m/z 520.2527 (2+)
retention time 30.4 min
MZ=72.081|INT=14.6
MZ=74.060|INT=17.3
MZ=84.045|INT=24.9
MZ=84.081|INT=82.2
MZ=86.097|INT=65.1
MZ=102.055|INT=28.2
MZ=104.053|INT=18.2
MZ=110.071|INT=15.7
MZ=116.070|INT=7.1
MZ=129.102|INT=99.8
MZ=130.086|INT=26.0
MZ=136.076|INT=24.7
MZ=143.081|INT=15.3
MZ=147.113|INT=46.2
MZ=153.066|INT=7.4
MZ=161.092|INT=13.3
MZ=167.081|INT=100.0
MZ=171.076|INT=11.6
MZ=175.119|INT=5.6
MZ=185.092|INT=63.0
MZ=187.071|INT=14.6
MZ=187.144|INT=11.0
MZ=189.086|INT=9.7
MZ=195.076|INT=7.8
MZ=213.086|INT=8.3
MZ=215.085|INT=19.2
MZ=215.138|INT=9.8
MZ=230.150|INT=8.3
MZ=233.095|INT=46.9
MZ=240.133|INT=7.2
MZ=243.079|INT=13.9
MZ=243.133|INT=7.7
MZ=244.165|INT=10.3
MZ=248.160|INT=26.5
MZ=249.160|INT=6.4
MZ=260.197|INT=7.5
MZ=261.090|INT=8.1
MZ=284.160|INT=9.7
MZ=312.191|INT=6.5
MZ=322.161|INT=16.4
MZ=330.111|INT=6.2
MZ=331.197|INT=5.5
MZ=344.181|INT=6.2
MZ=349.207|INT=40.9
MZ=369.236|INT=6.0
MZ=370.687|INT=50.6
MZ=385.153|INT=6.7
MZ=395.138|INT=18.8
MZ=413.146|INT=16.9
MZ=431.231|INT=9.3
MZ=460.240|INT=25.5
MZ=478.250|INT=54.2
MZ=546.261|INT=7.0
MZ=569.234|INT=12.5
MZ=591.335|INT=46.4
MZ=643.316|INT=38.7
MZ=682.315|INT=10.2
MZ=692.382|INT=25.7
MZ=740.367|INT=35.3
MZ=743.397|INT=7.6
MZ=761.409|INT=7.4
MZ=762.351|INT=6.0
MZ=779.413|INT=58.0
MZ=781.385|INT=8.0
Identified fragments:
147.113,y1
248.160,y2
349.207,y3
478.250,y4
591.335,y5
692.382,y6
779.413,y7
261.090,b2
129.102,y1-H2O
130.086,y1-NH3
230.150,y2-H2O
331.197,y3-H2O
460.240,y4-H2O
761.409,y7-H2O
243.079,b2-H2O
330.111,b3-H2O
102.055,a1
233.095,a2
344.181,TIE internal
74.060,imm T
84.045,imm E-H2O
84.081,imm K-NH3
86.097,imm L/I
104.053,imm M
Proposed sequence: EMSTIETTK [almost certain]
Mods: none; Molecular formula: C42H74N10O18S; Calculated monoisotopic mass: 1038.4903 Da; Error: +0.5 ppm; Bond coverage: 7 of 8; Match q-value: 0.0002; Species: Mytilus edulis; Residues the ladder does not order: E1-M2

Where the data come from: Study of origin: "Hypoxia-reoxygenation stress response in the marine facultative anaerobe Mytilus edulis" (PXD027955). The sample is from Mytilus edulis. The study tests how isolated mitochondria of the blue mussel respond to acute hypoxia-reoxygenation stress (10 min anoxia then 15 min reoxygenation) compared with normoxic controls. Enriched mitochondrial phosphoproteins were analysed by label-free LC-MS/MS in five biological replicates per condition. Digestive gland mitochondria; Pro-Q Diamond phosphoprotein enrichment; short SDS-PAGE, in-gel reduction, alkylation, trypsin digestion, StageTip cleanup; nano-LC reversed phase ESI-MS/MS on Q Exactive Plus, label-free. Conditions of this sample: material: digestive gland mitochondria; extract: phosphoprotein enrichment; treatment: hypoxia-reoxygenation (10 min anoxia, 15 min reoxygenation). Peptides were generated by digestion with trypsin.